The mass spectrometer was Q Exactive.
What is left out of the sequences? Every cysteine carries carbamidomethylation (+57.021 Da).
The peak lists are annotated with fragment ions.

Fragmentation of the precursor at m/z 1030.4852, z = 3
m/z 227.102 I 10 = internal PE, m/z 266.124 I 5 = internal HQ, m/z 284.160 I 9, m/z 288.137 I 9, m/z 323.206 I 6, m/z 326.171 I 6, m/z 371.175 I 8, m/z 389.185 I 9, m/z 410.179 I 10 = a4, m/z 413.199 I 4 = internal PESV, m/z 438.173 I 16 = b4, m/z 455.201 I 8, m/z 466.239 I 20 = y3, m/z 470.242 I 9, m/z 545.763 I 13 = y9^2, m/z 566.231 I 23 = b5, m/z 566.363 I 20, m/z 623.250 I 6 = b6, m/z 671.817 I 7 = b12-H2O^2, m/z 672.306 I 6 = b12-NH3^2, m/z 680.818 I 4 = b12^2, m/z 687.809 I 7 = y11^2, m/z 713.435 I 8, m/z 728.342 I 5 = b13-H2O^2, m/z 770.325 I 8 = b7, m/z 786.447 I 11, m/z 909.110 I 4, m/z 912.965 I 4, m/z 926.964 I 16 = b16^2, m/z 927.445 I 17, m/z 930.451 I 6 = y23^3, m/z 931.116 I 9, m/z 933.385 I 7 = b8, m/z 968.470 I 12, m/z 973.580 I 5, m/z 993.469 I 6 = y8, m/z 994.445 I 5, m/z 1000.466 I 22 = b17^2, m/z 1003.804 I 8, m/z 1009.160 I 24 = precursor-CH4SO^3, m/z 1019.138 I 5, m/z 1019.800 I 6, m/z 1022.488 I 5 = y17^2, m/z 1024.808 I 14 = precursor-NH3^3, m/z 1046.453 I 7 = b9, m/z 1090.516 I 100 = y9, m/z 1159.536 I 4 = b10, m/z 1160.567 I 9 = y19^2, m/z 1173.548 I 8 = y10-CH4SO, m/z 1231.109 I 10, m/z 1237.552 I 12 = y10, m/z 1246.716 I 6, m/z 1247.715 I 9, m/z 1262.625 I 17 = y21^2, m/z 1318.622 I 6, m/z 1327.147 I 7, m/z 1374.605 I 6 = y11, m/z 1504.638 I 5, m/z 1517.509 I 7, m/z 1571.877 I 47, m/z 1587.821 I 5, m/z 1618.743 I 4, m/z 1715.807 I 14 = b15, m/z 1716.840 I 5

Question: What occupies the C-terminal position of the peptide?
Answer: Arginine (R).

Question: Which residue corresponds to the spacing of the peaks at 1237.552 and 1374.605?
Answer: For a gap of 137.053, the match is histidine (H), with residue mass 137.059.

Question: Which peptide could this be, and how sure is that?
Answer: ANDHQGFYLLNSIIEHM[Oxidation]PPESVDQYR, probability 0.99